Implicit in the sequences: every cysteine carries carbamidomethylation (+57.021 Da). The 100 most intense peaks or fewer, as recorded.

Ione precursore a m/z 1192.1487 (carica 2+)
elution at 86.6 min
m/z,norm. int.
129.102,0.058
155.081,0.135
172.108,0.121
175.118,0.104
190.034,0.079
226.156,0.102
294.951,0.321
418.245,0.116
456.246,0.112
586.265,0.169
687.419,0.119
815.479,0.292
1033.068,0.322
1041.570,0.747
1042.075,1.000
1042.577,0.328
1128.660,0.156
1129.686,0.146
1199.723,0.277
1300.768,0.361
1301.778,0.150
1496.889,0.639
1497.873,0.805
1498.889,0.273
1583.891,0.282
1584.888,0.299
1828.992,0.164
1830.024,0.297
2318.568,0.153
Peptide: STLPGVGGMSPVTATLVQGLVTAAR
Certainty: 99%
Modifications: none | Calculated mass: 2382.2941 Da | Precursor error: -4.7 ppm | Intensity explained: 86% | Bonds covered: 12 of 24 | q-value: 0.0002 | Precursor neutral mass: 2382.283 Da
Peak labels:
y22++ isotope: 1042.08
y15 isotope: 1497.87
y22++: 1041.57
y15: 1496.89
y13: 1300.77
y22++ 2nd isotope: 1042.58
y22-NH3++: 1033.07
y16 isotope: 1584.89
y19 isotope: 1830.02
y8: 815.48
y16: 1583.89
y12: 1199.72
y15 2nd isotope: 1498.89
y19: 1828.99
y11: 1128.66
y13 isotope: 1301.78
int. PG: 155.08
y7: 687.42
y4: 418.25
b5: 456.25
y1: 175.12

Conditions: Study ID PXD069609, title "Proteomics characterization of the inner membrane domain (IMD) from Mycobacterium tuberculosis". Sample origin: Mycobacterium tuberculosis TBR27. The sample: material: inner membrane domain fraction; medium: Middlebrook 7H9 with OADC. Protease: trypsin. Data were collected on Q Exactive.